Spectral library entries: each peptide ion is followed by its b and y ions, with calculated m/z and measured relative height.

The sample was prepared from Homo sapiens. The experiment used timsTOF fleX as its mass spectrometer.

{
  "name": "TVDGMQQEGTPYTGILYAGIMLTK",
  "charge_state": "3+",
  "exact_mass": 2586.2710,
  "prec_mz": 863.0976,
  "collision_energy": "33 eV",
  "x": [248.1605, 361.2445, 492.2850, 504.2122, 590.3439, 605.3691, 632.2708, 662.3906, 733.4277, 760.3294, 770.9258, 821.4496, 849.9604, 889.3720, 896.4910, 946.3935, 978.5110, 1009.5751, 1042.5403, 1047.4412, 1122.6592, 1179.6805, 1194.0847, 1280.7283, 1307.5573, 1540.8444, 1691.7946],
  "intensity": [34.2, 27.8, 32.6, 23.5, 38.5, 28.9, 25.1, 100.0, 49.2, 58.3, 34.2, 12.3, 48.7, 40.1, 94.6, 33.7, 36.4, 31.0, 39.6, 81.3, 32.6, 34.8, 30.0, 35.8, 4.8, 22.5, 15.5],
  "label": ["y2", "y3", "y4", "b5", "y11++", "y5", "b6", "y6", "y7", "b7", "y14++", "y15++", "y16++", "b8", "y8", "b9", "y18++", "y9", "y19++", "b10", "y10", "y11", "y22++", "y12", "b12", "y14", "b16"]
}

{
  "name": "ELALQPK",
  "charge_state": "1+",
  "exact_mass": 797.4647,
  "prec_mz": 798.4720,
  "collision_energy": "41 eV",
  "x": [243.1339, 314.1711, 372.2242, 427.2551, 485.3082, 555.3137, 556.3453, 652.3665],
  "intensity": [79.3, 90.5, 100.0, 96.8, 20.6, 87.3, 79.3, 14.3],
  "label": ["b2", "b3", "y3", "b4", "y4", "b5", "y5", "b6"]
}

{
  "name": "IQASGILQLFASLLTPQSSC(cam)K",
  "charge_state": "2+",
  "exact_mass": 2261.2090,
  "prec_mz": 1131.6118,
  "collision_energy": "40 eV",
  "x": [307.1435, 313.1870, 570.3246, 706.3188, 807.3665, 920.4506, 924.5513, 1033.5347, 1071.6198, 1120.5667, 1142.6569, 1191.6038, 1229.6888, 1338.6722],
  "intensity": [58.5, 86.8, 96.2, 100.0, 36.8, 87.7, 30.2, 64.2, 43.4, 24.5, 36.8, 43.4, 21.7, 38.7],
  "label": ["y2", "b3", "b6", "y6", "y7", "y8", "b9", "y9", "b10", "y10", "b11", "y11", "b12", "y12"]
}

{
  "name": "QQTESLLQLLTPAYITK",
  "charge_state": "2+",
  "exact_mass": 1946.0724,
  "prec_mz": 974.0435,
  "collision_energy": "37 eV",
  "x": [257.1244, 361.2445, 487.2147, 692.3978, 793.4454, 800.4149, 906.5295, 928.4734, 1019.6136, 1147.6721, 1154.6416, 1352.7421, 1699.9265],
  "intensity": [6.2, 43.8, 42.4, 100.0, 38.9, 40.3, 42.4, 12.5, 33.3, 16.7, 18.8, 20.1, 45.8],
  "label": ["b2", "y3", "b4", "y6", "y7", "b7", "y8", "b8", "y9", "y10", "b10", "b12", "b15"]
}

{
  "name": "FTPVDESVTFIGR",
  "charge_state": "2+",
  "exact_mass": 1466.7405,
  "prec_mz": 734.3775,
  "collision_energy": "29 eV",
  "x": [232.1404, 249.1234, 345.2245, 346.1761, 445.2445, 492.2929, 560.2715, 593.3406, 689.3141, 692.4090, 776.3461, 779.4410, 875.4146, 908.4836, 976.4622, 1023.5106, 1122.5790, 1219.6317],
  "intensity": [61.2, 84.7, 94.1, 81.2, 49.4, 69.4, 81.2, 96.5, 58.8, 55.3, 100.0, 70.6, 63.5, 58.8, 27.1, 74.1, 22.4, 67.0],
  "label": ["y2", "b2", "y3", "b3", "b4", "y4", "b5", "y5", "b6", "y6", "b7", "y7", "b8", "y8", "b9", "y9", "y10", "y11"]
}

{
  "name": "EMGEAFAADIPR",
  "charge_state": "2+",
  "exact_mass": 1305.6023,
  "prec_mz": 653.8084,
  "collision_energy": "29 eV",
  "x": [261.0904, 272.1717, 318.1118, 385.2558, 447.1544, 500.2827, 518.1915, 571.3198, 642.3569, 665.2599, 736.2971, 789.4254, 807.3342, 860.4625, 922.3611, 989.5051, 1035.4452, 1046.5265],
  "intensity": [38.0, 15.6, 27.8, 28.8, 19.8, 16.6, 17.6, 59.4, 100.0, 22.0, 17.9, 45.4, 12.5, 74.1, 2.9, 25.2, 10.5, 49.2],
  "label": ["b2", "y2", "b3", "y3", "b4", "y4", "b5", "y5", "y6", "b6", "b7", "y7", "b8", "y8", "b9", "y9", "b10", "y10"]
}

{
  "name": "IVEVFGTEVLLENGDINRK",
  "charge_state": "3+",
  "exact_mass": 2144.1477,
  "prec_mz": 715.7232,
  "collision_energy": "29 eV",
  "x": [265.6741, 342.2024, 408.7198, 441.2708, 530.3409, 588.3392, 635.8593, 645.3607, 702.3893, 779.4152, 816.4323, 852.9494, 902.4836, 945.4749, 967.0049, 1016.5391, 1058.5588],
  "intensity": [53.5, 24.2, 34.9, 25.6, 28.4, 21.4, 30.2, 22.3, 17.7, 42.3, 10.2, 100.0, 49.8, 34.0, 78.6, 47.4, 14.9],
  "label": ["y4++", "b3", "y7++", "b4", "y4", "b5", "y11++", "b6", "y6", "y14++", "y7", "y15++", "y16++", "y8", "y17++", "y18++", "y9"]
}

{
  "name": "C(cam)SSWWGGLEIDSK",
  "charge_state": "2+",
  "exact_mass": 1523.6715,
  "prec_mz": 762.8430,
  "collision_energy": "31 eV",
  "x": [349.1718, 462.2558, 521.1813, 704.3825, 707.2606, 761.4039, 818.4254, 821.3035, 934.3876, 1004.5048, 1063.4302, 1190.5841, 1277.6161, 1291.5413],
  "intensity": [10.3, 21.4, 29.9, 43.6, 33.3, 8.5, 100.0, 30.8, 17.9, 53.9, 41.9, 7.7, 50.4, 12.0],
  "label": ["y3", "y4", "b4", "y6", "b5", "y7", "y8", "b7", "b8", "y9", "b9", "y10", "y11", "b11"]
}

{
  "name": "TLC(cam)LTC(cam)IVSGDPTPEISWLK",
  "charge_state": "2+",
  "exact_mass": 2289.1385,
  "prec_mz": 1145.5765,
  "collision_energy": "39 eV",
  "x": [375.1697, 488.2537, 533.3082, 589.3014, 749.3320, 862.4161, 872.4876, 961.4846, 1070.5880, 1105.5381, 1185.6150, 1220.5649, 1242.6365, 1317.6178, 1329.6685],
  "intensity": [52.6, 64.5, 92.1, 92.1, 77.6, 64.5, 64.5, 47.4, 25.0, 100.0, 31.6, 56.6, 42.1, 36.8, 42.1],
  "label": ["b3", "b4", "y4", "b5", "b6", "b7", "y7", "b8", "y9", "b10", "y10", "b11", "y11", "b12", "y12"]
}

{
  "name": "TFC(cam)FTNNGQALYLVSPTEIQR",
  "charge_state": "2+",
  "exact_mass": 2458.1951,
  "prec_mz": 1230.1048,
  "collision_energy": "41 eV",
  "x": [657.2701, 743.4046, 830.4366, 929.5051, 1205.6525],
  "intensity": [100.0, 85.7, 88.9, 28.6, 14.3],
  "label": ["b5", "y6", "y7", "y8", "y10"]
}

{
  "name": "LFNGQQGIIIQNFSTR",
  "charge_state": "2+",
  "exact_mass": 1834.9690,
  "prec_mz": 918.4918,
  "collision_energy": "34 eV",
  "x": [363.1987, 510.2671, 624.3100, 688.3413, 752.3686, 858.4468, 865.4526, 971.5309, 978.5367, 1084.6150, 1091.6207, 1276.7008, 1560.8169],
  "intensity": [79.2, 84.1, 84.1, 70.8, 56.1, 41.5, 70.8, 84.1, 86.6, 69.5, 42.7, 23.2, 100.0],
  "label": ["y3", "y4", "y5", "b6", "y6", "b8", "y7", "b9", "y8", "b10", "y9", "y11", "b14"]
}

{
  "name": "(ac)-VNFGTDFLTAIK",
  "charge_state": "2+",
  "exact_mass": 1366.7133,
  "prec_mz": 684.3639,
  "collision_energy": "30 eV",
  "x": [260.1969, 331.2340, 561.2667, 692.4341, 807.4611, 1112.5986],
  "intensity": [41.0, 62.4, 52.1, 35.9, 100.0, 7.7],
  "label": ["y2", "y3", "b5", "y6", "y7", "y10"]
}